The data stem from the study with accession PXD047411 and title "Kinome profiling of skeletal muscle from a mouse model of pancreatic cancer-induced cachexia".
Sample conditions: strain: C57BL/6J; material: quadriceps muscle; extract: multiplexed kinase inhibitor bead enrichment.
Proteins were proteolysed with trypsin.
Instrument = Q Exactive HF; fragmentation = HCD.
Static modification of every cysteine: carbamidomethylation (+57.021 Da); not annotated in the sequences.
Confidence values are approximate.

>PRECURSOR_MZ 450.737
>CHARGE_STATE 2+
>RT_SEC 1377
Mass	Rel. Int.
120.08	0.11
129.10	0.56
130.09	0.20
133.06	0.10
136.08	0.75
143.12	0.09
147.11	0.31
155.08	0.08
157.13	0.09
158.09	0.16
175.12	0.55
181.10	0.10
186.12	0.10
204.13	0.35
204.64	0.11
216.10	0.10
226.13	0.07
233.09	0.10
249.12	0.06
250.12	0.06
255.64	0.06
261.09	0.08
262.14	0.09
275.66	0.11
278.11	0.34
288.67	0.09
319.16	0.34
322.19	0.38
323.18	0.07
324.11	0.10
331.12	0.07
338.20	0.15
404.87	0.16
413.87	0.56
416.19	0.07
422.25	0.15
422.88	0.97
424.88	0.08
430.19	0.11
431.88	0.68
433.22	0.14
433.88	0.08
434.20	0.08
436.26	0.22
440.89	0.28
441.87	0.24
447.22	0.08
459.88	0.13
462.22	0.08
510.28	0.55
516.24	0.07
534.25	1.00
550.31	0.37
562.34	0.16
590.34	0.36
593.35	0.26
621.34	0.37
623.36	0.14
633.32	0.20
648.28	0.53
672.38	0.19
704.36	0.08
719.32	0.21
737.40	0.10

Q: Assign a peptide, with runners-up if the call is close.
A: YNLPTHR, high

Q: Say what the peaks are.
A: 175.12 y1 +R, 510.28 y4 +PTH, 255.64 y4 2+, 623.36 y5 +L, 737.40 y6 +N, 278.11 b2 +YN, 158.09 y1-NH3, 261.09 b2-NH3, 250.12 a2, 136.08 immonium Y

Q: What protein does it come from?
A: Ryanodine receptor 1 (Ryr1, E9PZQ0), residues 3643 to 3649.

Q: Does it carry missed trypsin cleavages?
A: Zero.